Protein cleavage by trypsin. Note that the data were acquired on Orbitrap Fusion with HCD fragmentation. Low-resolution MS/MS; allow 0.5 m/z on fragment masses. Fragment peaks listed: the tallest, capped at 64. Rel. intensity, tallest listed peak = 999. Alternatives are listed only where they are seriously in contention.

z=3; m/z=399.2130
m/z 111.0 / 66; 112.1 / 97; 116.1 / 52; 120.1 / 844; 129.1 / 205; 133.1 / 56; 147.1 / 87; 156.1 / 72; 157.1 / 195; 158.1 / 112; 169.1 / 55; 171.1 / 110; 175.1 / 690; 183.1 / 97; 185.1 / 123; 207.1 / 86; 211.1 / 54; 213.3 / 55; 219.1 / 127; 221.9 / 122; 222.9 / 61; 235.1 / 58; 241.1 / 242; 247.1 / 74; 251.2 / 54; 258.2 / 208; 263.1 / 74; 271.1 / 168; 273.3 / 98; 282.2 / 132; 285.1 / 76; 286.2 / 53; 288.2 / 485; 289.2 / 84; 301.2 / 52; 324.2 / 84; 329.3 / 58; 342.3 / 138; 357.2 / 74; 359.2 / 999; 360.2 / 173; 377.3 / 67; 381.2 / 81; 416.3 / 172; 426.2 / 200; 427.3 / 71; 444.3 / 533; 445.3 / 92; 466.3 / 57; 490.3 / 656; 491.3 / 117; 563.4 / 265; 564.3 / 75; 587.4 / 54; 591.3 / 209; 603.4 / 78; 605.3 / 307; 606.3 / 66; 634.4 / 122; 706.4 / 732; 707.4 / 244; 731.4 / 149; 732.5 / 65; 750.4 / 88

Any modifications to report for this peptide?
No.

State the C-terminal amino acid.
R, arginine.

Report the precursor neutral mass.
From (m/z − 1.00728) × 3 we get 1194.617 Da.

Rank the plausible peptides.
* TRVSFDMAIR	99%

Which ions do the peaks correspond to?
y3 (359.2), immonium F (120.1), b6 (706.4), y1 (175.1), y4 (490.3), b4 (444.3), y2 (288.2), y5 (605.3), b6 M+1 (707.4), b2-NH3 (241.1), b5 (591.3), b2 (258.2), b4-H2O (426.2), y1-H2O (157.1), y3 M+1 (360.2), a4 (416.3), y4 M+1 (491.3), b4 M+1 (445.3), b3 (357.2), y5 M+1 (606.3), a3 (329.3), y5-H2O (587.4)

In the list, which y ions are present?
y1, y2, y3, y4 and y5.

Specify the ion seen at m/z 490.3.
At m/z 490.3 the ion is y4, which denotes the last 4 residues (MAIR), charge 1+.